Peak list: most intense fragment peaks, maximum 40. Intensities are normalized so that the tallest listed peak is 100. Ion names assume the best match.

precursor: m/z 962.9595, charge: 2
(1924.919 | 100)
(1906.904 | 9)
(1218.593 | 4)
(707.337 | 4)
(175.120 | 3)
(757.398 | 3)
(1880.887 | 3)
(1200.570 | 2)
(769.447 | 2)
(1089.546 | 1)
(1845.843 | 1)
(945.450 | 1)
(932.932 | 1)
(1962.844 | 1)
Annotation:
ion	m/z
y1 +R	175.120
y7	757.398
y11	1089.546
y12 +E	1218.593
b8	707.337
y12-H2O	1200.570
parent	1924.919
Ranking:
1. GLATGLGDEGGFAPNLGSNR, carrying a sodium ion in place of a proton (+21.982 Da) at an undetermined site (confidence 40%)
Precursor neutral mass: 1923.904 Da

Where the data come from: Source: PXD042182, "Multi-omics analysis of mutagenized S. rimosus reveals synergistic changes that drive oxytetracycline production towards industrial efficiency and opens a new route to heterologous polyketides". The material is from Streptomyces rimosus subsp. rimosus. Multi-omics comparison of wild-type Streptomyces rimosus with a classical-mutagenesis oxytetracycline hyperproducer, and a derivative in which the oxytetracycline cluster was deleted, grown in mannitol minimal medium. Label-free proteomes were taken during the oxytetracycline production phase (24 h) in biological triplicates. The runs here are MaxQuant peak-list partitions that each contain spectra from all samples. The sample: material: cells. Protein digestion was performed with trypsin. Mass spectrometer: Q Exactive HF. Fragment m/z values are singly charged equivalents where a charge could be assigned, and as recorded otherwise.